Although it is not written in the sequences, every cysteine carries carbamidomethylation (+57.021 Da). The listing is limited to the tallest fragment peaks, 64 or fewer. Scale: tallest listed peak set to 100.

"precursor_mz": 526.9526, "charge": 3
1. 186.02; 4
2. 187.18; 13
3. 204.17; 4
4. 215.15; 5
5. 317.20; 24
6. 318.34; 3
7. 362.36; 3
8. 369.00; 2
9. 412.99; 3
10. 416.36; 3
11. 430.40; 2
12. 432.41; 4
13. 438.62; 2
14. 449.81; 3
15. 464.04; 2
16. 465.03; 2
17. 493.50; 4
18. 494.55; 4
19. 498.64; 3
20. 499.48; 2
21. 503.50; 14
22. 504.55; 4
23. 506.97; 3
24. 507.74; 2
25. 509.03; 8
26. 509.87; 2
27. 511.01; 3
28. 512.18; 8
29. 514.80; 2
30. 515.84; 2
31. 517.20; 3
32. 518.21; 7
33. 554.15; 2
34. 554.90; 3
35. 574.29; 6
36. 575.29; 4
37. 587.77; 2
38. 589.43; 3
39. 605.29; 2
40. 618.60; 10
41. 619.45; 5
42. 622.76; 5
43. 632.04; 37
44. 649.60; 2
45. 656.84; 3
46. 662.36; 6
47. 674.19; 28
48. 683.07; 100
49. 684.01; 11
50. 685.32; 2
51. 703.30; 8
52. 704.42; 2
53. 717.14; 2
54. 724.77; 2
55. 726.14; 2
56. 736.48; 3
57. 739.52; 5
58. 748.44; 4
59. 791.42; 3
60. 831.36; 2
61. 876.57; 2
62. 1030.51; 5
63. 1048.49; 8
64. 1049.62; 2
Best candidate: TIEKFEKEAADIGK
Posterior probability: 99%
Modifications: none | Chemical formula: C70H115N17O24 | Calculated mass: 1577.8301 Da | Explained intensity: 61% | Cleavages seen: 9 of 13 | From protein: Elongation factor 1-alpha 1 (TEF1, P86934) | Taxon: Trypanosoma brucei | Measured neutral mass: 1577.836 Da | Residues the ladder does not order: K4-E6, G13-K14
Peak labels:
* 187.18 = a2
* 204.17 = y2
* 215.15 = b2
* 317.20 = y3
* 416.36 = y8++
* 432.41 = y4
* 503.50 = b8++
* 618.60 = y11++
* 632.04 = b11++
* 674.19 = y12-H2O++ or y12-NH3++
* 683.07 = y12++
* 703.30 = y7
* 704.42 = y7 isotope
* 739.52 = y13++
* 748.44 = b6
* 876.57 = b7

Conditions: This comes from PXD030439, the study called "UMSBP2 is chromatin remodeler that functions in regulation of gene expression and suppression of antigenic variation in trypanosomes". The specimen is from Trypanosoma brucei. The study examines whether the Trypanosoma brucei zinc-finger protein UMSBP2 acts as a chromatin remodeler. Proteins binding UMSBP2 were captured from cell lysate on an affinity column carrying UMSBP2, eluted with high salt, separated by SDS-PAGE, and gel bands were identified by LC-MS/MS. Experimental condition: material: cell lysate; treatment: affinity pull-down with TbUMSBP2 bait; extract: high-salt eluate, SDS-PAGE gel band, tryptic digest. The sample was digested using trypsin. Spectra from LTQ Orbitrap, fragmentation method CID. Fragment m/z values are accurate only to about 0.5.